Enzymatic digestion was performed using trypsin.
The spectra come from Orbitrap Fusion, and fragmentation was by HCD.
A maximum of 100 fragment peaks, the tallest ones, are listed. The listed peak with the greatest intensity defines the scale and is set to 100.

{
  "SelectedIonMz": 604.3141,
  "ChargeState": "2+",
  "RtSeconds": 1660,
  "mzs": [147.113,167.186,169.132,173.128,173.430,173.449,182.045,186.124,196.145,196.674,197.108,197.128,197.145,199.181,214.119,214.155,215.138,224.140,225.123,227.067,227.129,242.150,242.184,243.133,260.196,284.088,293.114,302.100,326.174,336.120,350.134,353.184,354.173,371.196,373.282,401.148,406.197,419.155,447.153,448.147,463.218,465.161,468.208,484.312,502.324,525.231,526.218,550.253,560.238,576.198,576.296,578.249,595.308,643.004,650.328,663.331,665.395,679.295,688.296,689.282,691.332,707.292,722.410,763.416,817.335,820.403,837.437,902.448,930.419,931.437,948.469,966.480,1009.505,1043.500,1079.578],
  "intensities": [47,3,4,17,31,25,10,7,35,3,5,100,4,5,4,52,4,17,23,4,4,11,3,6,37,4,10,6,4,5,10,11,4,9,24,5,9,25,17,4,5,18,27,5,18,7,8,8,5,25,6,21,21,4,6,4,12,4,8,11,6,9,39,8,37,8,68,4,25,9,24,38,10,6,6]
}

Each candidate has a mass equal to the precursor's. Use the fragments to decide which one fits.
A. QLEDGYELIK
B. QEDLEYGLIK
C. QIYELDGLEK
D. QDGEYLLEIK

QLEDGYELIK, option A. Count of matched b and y ions: 9 for A, 5 for B, 4 for C and 4 for D.

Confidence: 99%
Matched peaks:
147.11,y1
214.16,a2
215.14,int. LE-CO
224.14,b2-H2O
225.12,b2-NH3
242.15,b2
243.13,int. LE
260.20,y2
284.09,int. EDG-H2O
293.11,int. YE
302.10,int. EDG
336.12,int. DGY
350.13,int. GYE
353.18,b3-H2O
371.20,b3
373.28,y3
406.20,int. YEL
463.22,int. GYEL
465.16,int. EDGY
468.21,b4-H2O
484.31,y4-H2O
502.32,y4
525.23,b5-H2O
526.22,b5-NH3
595.31,prec-H2O(2+)
688.30,b6-H2O
689.28,b6-NH3
722.41,y6
817.34,b7-H2O
820.40,y7-NH3
837.44,y7
930.42,b8-H2O
948.47,y8-H2O
966.48,y8
1043.50,b9-H2O